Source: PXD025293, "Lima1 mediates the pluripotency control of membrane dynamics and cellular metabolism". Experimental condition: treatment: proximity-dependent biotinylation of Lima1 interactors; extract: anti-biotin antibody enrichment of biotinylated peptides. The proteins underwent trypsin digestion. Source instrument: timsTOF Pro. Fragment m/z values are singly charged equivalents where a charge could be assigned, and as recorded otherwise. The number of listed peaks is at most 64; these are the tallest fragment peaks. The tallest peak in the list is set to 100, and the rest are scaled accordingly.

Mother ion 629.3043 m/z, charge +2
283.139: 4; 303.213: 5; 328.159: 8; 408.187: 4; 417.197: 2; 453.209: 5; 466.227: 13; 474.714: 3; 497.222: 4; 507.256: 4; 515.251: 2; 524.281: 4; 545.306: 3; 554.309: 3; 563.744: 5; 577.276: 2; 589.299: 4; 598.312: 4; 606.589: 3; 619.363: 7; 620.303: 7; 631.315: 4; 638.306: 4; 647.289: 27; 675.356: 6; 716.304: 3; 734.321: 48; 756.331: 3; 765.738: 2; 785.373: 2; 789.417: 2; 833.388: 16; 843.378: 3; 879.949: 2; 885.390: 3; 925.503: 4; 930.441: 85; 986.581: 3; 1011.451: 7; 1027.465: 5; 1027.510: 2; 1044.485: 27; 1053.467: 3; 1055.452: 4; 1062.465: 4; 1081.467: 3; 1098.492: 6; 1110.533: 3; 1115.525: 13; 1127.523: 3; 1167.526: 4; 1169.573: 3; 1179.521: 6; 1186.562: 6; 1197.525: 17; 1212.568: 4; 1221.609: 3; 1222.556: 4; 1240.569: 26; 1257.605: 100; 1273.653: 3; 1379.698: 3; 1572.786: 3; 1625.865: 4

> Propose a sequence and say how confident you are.
AAANPVSGHYDR, 99%

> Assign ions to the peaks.
ANP internal at 283.139 | b4 at 328.159 | b5-17 at 408.187 | y7(2+) at 417.197 | y3 at 453.209 | b6-17 at 507.256 | b6 at 524.281 | p-18(2+) at 620.303 | y5 at 647.289 | y6-18 at 716.304 | y6 at 734.321 | y7 at 833.388 | y8 at 930.441 | y9-17 at 1027.465 | y9 at 1044.485 | y10-17 at 1098.492 | y10 at 1115.525 | y11 at 1186.562

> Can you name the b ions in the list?
b4 and b6.